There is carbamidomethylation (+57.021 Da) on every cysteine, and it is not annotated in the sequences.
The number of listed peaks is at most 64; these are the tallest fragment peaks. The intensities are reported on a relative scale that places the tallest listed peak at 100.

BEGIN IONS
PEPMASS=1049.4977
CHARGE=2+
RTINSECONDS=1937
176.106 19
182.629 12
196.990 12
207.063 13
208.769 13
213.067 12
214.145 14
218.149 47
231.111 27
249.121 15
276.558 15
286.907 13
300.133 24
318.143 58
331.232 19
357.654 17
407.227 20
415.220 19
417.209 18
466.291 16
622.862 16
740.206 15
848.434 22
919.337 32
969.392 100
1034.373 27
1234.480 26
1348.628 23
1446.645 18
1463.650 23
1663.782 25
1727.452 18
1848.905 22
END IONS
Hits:
* FTSVSIDVTM(+15.99)H(+15.99)SSDEVIAK | possible
Neutral mass: 2096.981 Da
Assignments:
mz,ion
218.149,y2+
231.111,b2-H2O+
249.121,b2+
318.143,b3-H2O+
331.232,y3+
417.209,b4-H2O+
848.434,y8+
1348.628,y12+
1446.645,y13-NH3+
1463.650,y13+
1663.782,y15+

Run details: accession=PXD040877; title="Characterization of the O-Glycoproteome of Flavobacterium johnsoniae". The analysed material came from Flavobacterium johnsoniae UW101. Experimental condition: strain: UW101; material: soluble fraction; extract: SDS-PAGE gel bands, trypsin digest. Enzyme used for proteolysis: trypsin. Recorded on Orbitrap Fusion Lumos.